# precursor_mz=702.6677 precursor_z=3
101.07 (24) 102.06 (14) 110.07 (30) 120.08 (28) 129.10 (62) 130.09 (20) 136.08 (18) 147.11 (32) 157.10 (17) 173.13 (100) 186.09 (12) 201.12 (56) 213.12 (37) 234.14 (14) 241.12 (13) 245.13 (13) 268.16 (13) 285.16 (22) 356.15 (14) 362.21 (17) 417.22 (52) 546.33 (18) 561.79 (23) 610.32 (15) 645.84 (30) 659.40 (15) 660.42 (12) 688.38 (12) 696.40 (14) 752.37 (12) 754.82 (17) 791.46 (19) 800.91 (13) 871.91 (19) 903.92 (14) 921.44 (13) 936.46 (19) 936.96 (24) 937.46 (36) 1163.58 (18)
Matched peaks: 101.07 (imm Q), 129.10 (y1-H2O), 130.09 (y1-NH3), 136.08 (imm Y), 147.11 (y1), 173.13 (a2), 201.12 (b2), 285.16 (internal-VGQ), 752.37 (y7), 754.82 (y13 2+), 871.91 (y16-CH4SO 2+), 903.92 (y16 2+)
Rank 1: TVVGQITVDM(ox)MYGGM(ox)RGMK
Estimated probability: 0.30
Not ruled out: TVVGQITVDMM(ox)YGGM(ox)RGMK [0.30]; TVVGQITVDM(ox)MYGGMRGM(ox)K [0.10]; TVVGQITVDMM(ox)YGGMRGM(ox)K [0.10]
Measured neutral mass: 2104.981 Da

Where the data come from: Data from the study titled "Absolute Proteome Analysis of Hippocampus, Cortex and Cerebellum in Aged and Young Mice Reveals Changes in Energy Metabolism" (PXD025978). In terms of species, the sample is from Mus musculus. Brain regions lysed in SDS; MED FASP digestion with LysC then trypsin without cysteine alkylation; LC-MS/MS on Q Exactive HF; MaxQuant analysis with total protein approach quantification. The sample: strain: C57BL/10J; extract: SDS lysate, MED FASP LysC and trypsin digest. Digestion was done with trypsin. The mass spectrometer used was Q Exactive HF, with HCD as the fragmentation method.